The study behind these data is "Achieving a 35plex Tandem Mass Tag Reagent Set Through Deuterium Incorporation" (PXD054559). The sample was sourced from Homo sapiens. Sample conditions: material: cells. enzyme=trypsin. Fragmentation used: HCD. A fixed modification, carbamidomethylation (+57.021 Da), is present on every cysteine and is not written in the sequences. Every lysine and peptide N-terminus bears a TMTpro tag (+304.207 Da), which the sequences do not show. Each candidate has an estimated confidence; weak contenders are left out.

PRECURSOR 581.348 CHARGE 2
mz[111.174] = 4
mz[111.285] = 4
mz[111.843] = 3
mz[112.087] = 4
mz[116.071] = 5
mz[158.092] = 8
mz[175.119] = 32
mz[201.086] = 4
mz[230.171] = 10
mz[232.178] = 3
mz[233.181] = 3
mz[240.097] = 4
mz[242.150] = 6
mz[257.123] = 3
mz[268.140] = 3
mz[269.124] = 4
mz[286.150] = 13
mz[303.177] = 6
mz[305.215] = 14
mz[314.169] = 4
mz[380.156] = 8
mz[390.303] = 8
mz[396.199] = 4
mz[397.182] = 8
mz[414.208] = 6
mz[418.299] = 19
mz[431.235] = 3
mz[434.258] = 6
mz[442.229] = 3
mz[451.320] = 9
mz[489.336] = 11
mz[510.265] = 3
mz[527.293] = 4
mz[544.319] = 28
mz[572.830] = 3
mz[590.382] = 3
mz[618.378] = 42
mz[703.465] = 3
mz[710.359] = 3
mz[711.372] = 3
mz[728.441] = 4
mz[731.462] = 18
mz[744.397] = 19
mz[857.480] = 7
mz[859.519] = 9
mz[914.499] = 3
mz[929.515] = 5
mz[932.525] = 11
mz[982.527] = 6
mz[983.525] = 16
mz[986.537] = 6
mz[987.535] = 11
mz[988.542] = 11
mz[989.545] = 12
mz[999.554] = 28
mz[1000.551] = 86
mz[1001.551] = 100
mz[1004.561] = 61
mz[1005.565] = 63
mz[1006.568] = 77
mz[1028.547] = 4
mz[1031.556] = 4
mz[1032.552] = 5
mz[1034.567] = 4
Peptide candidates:
* IAELQQR: fairly high
Mods: only the fixed ones | Monoisotopic mass: 1160.6838 Da | Residues the ladder does not order: none
Fragment matches: b3 (618.378), y1 (175.119), y4 (544.319), b1 (418.299), y6 (744.397), b4 (731.462), cleaved tag (305.215), y2-17 (286.150), b2 (489.336), b5 (859.519), a1 (390.303), y1-17 (158.092), y3-17 (414.208), y2 (303.177), Imm-R-17 (112.087), y4-17 (527.293), int(AEL) (314.169), y3 (431.235), a3 (590.382), a4 (703.465), parent-17^2 (572.830), int(AELQ) (442.229)